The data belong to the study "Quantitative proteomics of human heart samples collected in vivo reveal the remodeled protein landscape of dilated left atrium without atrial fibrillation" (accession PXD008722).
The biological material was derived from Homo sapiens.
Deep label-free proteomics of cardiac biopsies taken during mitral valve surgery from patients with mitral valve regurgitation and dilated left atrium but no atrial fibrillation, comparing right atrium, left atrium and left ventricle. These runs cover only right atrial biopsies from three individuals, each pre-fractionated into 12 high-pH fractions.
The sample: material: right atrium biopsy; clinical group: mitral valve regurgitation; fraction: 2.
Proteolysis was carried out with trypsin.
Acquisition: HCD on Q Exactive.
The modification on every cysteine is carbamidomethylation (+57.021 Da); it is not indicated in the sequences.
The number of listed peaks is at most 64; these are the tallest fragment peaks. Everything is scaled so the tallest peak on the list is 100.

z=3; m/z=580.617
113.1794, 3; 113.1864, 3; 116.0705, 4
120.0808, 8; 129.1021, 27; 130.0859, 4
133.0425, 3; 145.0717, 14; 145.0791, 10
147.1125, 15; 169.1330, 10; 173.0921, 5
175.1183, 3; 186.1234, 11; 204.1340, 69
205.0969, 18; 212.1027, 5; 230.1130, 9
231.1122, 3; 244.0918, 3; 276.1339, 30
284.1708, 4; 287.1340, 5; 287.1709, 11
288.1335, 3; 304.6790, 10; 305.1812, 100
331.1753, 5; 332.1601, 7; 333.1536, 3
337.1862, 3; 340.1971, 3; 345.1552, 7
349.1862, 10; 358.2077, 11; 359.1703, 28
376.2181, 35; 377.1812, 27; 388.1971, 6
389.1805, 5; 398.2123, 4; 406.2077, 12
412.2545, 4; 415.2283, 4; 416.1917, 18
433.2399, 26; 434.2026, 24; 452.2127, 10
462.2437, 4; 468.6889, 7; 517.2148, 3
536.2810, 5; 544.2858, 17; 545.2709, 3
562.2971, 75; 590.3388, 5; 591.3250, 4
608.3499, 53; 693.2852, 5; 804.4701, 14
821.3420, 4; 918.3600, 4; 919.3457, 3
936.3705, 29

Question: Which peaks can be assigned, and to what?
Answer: y1 +K at 147.11, y2 +H at 284.17, y3 +N at 398.21, y5 +PI at 608.35, y5 2+ at 304.68, y7 +PV at 804.47, b6 at 693.29, b7 +Q at 821.34, b8 +D at 936.37, b8 2+ at 468.69, b9 2+ +P at 517.21, y1-H2O at 129.10, y1-NH3 at 130.09, y5-NH3 at 591.33, b8-H2O at 918.36, b8-NH3 at 919.35, immonium C(cam) at 133.04

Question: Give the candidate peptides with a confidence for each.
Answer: KETSSCQDPVPINHK
Match probability: 0.99
Close rivals: none